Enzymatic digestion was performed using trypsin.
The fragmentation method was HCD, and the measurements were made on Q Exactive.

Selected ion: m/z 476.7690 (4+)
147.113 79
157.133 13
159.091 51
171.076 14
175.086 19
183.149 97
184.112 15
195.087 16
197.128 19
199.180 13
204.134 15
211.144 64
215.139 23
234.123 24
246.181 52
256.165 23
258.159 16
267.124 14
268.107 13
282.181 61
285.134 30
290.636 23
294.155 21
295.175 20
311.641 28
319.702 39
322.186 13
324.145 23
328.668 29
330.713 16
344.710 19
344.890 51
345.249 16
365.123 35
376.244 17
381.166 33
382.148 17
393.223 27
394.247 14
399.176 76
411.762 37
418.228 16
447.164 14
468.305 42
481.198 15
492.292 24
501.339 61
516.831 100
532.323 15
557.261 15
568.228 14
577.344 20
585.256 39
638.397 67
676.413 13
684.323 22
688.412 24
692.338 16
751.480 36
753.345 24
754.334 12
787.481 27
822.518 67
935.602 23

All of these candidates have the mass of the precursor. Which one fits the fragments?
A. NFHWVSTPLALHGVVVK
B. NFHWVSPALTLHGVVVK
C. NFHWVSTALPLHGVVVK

Answer: A

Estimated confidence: 0.99
Matched peaks:
516.831: y10++
183.149: int. PL-CO
147.113: y1
399.176: b3
822.518: y8
638.397: y6
211.144: int. PL
282.181: int. PLA
501.339: y5
246.181: y2
159.091: immonium W
344.890: y10+++
468.305: y9++
319.702: y6++
585.256: b4
411.762: y8++
751.480: y7
381.166: b3-H2O
285.134: int. FH
393.223: int. HGVV
753.345: b6-H2O
234.123: a2
935.602: y9
256.165: int. GVV
324.145: int. HW
684.323: b5
294.155: int. HGV
376.244: y7++
382.148: b3-NH3
345.249: y3
195.087: int. HG
557.261: a4
532.323: int. PLALH
568.228: b4-NH3
322.186: int. ALH
754.334: b6-NH3